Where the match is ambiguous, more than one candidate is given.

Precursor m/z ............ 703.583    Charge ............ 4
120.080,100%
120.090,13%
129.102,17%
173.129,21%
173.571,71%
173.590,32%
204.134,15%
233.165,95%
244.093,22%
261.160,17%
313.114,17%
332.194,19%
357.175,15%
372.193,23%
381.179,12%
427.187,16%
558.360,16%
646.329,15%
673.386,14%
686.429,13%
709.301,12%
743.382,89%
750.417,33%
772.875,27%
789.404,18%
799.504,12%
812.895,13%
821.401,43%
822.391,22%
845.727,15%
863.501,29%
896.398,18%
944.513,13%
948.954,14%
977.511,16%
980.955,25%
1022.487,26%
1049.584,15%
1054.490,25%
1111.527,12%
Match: FIQDSIFGLC(+45.99)PHM(+15.99)TEDNKDLIQGK
Assignment confidence: 90%
PTMs: methylthio (MMTS) blocking on C10 and oxidation on M13 | Protein: Protein disulfide-isomerase A3 (Pdia3, P27773) | Location: 235-258 | Neutral mass: 2810.303 Da | Residues whose order the peaks leave open: F1-I2, Q3-I6, G8-C10, H12-K18, G23-K24
Fragment ions: y2 at 204.13, y3 at 332.19, y5 at 558.36, y6 at 673.39, y13^2 at 772.88, y14^2 at 821.40, y17^2 at 980.96, y18^2 at 1054.49, b2 at 261.16, y1-18 at 129.10, y14-64^2 at 789.40, y14-17^2 at 812.90, y17-64^2 at 948.95, y18-64^2 at 1022.49, b3-17 at 372.19, a2 at 233.17, internal QD at 244.09, internal IQD at 357.18, imm F at 120.08

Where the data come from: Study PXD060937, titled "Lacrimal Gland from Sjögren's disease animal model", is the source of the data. The biological material was derived from Mus musculus. The sample: material: lacrimal gland; strain: BALB/c; health: healthy control; time: 38 weeks of age; extract: urea lysate, S-Trap tryptic digest. The protease used was trypsin. MS instrument: Orbitrap Fusion ETD | fragmentation: HCD.